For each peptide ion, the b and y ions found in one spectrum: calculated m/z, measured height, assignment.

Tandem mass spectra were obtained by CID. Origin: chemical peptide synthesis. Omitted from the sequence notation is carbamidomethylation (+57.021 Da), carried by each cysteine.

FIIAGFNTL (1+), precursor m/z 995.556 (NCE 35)
- [864.461,100] b8
- [649.371,63] b6
- [622.320,59] y6
- [735.404,44] y7
- [763.414,36] b7
- [551.282,12] y5
- [502.302,8] b5
- [494.261,5] y4
- [445.281,4] b4
- [848.488,4] y8
- [374.244,3] b3
- [347.193,2] y3

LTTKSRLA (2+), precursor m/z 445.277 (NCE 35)
- [338.211,100] y6(2+)
- [388.735,85] y7(2+)
- [675.415,71] y6
- [574.367,32] y5
- [400.753,27] b7(2+)
- [215.139,19] b2
- [344.211,16] b6(2+)
- [359.240,8] y3
- [287.687,4] y5(2+)
- [776.462,4] y7
- [203.139,3] y2
- [687.415,3] b6
- [531.314,2] b5

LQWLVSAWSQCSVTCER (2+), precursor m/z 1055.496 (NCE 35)
- [1126.462,100] y9
- [1312.541,78] y10
- [1470.610,77] y12
- [565.240,53] y4
- [911.371,36] y7
- [934.925,36] y15(2+)
- [984.530,30] b8
- [1383.578,29] y11
- [751.340,25] y6
- [1039.430,25] y8
- [1545.752,19] b13
- [640.382,18] b5
- [798.451,18] b7
- [1569.678,18] y13
- [464.192,12] y3
- [664.308,12] y5
- [1359.651,11] b11
- [1199.621,9] b10
- [428.229,8] b3
- [541.313,7] b4
- [1646.800,7] b14
- [1071.562,6] b9
- [727.414,5] b6
- [1682.762,5] y14
- [1446.683,4] b12
- [1935.873,4] b16
- [841.885,3] y14(2+)
- [1868.842,3] y15
- [1806.830,2] b15
- [785.343,1] y13(2+)
- [998.954,1] y16(2+)

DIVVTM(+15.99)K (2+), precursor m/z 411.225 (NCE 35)
- [593.333,100] y5
- [229.118,42] b2
- [494.264,32] y4
- [328.187,20] b3
- [395.196,10] y3
- [427.255,5] b4
- [297.170,3] y5(2+)

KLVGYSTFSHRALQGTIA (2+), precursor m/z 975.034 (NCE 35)
- [930.510,100] b17(2+)
- [873.968,42] b16(2+)
- [794.933,36] b14(2+)
- [966.548,22] y9
- [854.444,18] y16(2+)
- [829.489,17] y8
- [1388.728,17] y13
- [910.986,16] y17(2+)
- [1053.580,16] y10
- [1460.801,12] b13
- [1608.813,11] y15
- [1200.648,10] y11
- [1120.579,9] b10
- [1301.696,9] y12
- [730.904,7] b13(2+)
- [823.444,7] b15(2+)
- [896.488,7] b8
- [1276.680,7] b11
- [561.340,5] b5
- [804.910,5] y15(2+)
- [1347.717,5] b12
- [674.362,4] b12(2+)
- [749.419,4] b7
- [1551.791,4] y14
- [648.372,3] b6
- [694.868,3] y13(2+)
- [341.255,2] b3
- [398.276,2] b4
- [489.267,2] y5
- [602.351,2] y6
- [673.388,2] y7
- [776.399,2] y14(2+)
- [983.520,2] b9
- [1707.881,2] y16

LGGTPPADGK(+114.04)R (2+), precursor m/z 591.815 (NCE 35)
- [427.728,100] y7(2+)
- [854.448,37] y7
- [474.278,10] y3
- [757.395,8] y6
- [329.182,7] b4
- [535.273,4] y10(2+)
- [478.251,3] y8(2+)
- [709.352,3] b8
- [379.201,2] y6(2+)
- [506.762,2] y9(2+)
- [660.342,1] y5

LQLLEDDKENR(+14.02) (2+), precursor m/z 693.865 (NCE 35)
- [573.293,100] y9(2+)
- [919.412,91] y7
- [675.342,90] y5
- [1032.496,66] y8
- [1145.580,60] y9
- [790.369,54] y6
- [560.315,45] y4
- [355.234,43] b3
- [1084.552,35] b9
- [242.150,31] b2
- [303.178,26] y2
- [637.323,26] y10(2+)
- [516.751,16] y8(2+)
- [432.220,14] y3
- [827.415,11] b7
- [468.318,9] b4
- [597.361,8] b5
- [599.801,7] b10(2+)
- [1198.595,7] b10
- [460.209,6] y7(2+)
- [542.780,6] b9(2+)
- [712.388,6] b6
- [955.509,5] b8
- [338.175,4] y5(2+)
- [395.688,2] y6(2+)
- [478.258,2] b8(2+)

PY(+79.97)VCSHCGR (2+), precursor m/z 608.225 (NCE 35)
- [600.189,100] b4
- [559.699,31] y8(2+)
- [875.361,21] y7
- [776.293,17] y6
- [341.090,16] b2
- [392.171,12] y3
- [616.262,10] y5
- [440.158,9] b3
- [529.230,9] y4
- [492.659,5] b7(2+)
- [521.170,5] b8(2+)
- [824.280,5] b6
- [232.140,3] y2
- [1041.332,3] b8
- [687.221,2] b5
- [984.310,2] b7
- [412.643,1] b6(2+)
- [438.184,1] y7(2+)

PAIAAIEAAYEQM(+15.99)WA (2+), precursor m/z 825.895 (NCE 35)
- [1375.656,100] b13
- [971.520,94] b10
- [808.456,83] b9
- [843.334,71] y6
- [737.419,58] b8
- [1100.562,54] b11
- [1114.451,52] y9
- [680.271,46] y5
- [666.382,42] b7
- [537.340,39] b6
- [914.371,39] y7
- [985.408,39] y8
- [1228.621,39] b12
- [1298.572,28] y11
- [551.228,25] y4
- [353.218,17] b4
- [424.255,17] b5
- [423.170,16] y3
- [276.134,14] y2
- [1227.535,13] y10
- [282.181,2] b3

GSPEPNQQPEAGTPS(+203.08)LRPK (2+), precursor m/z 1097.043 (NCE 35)
- [911.968,100] y15(2+)
- [1025.016,86] y17(2+)
- [1355.717,63] y11
- [900.515,33] y6
- [1058.584,17] y8
- [838.369,16] b8
- [1129.621,13] y9
- [1293.571,13] b13
- [1483.775,10] y12
- [803.462,8] y5
- [1001.563,7] y7
- [1064.464,7] b10
- [1135.501,7] b11
- [468.209,6] b5
- [1258.664,5] y10
- [710.310,4] b7
- [1611.834,4] y13
- [1822.929,4] y15
- [975.464,3] b17(2+)
- [371.156,2] b4
- [400.267,2] y3
- [806.420,2] y13(2+)
- [1068.532,2] y18(2+)
- [1192.523,2] b12
- [582.252,1] b6
- [935.422,1] b9
- [1949.920,1] b17

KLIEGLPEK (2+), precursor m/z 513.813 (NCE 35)
- [785.440,100] y7
- [898.524,83] y8
- [373.208,48] y3
- [672.356,42] y6
- [654.419,39] b6
- [543.314,33] y5
- [880.514,26] b8
- [355.270,18] b3
- [242.186,11] b2
- [484.313,10] b4
- [486.292,7] y4
- [276.155,3] y2
- [393.224,3] y7(2+)
- [751.471,3] b7
- [147.113,2] y1
- [242.660,2] b4(2+)
- [449.766,2] y8(2+)
- [541.334,2] b5

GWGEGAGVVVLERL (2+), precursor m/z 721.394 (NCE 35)
- [692.883,100] y13(2+)
- [728.466,59] y6
- [884.556,59] y8
- [530.330,55] y4
- [629.398,48] y5
- [655.846,46] b13(2+)
- [1012.615,35] y10
- [912.457,28] b10
- [417.246,18] y3
- [813.389,18] b9
- [599.843,15] y12(2+)
- [1198.679,15] y12
- [1025.542,13] b11
- [827.535,12] y7
- [558.231,10] b6
- [615.252,10] b7
- [955.594,10] y9
- [288.203,9] y2
- [1154.584,9] b12
- [430.172,7] b4
- [244.108,6] b2
- [1141.658,5] y11
- [571.332,3] y11(2+)
- [301.130,2] b3
- [487.194,2] b5
- [506.811,2] y10(2+)
- [442.782,1] y8(2+)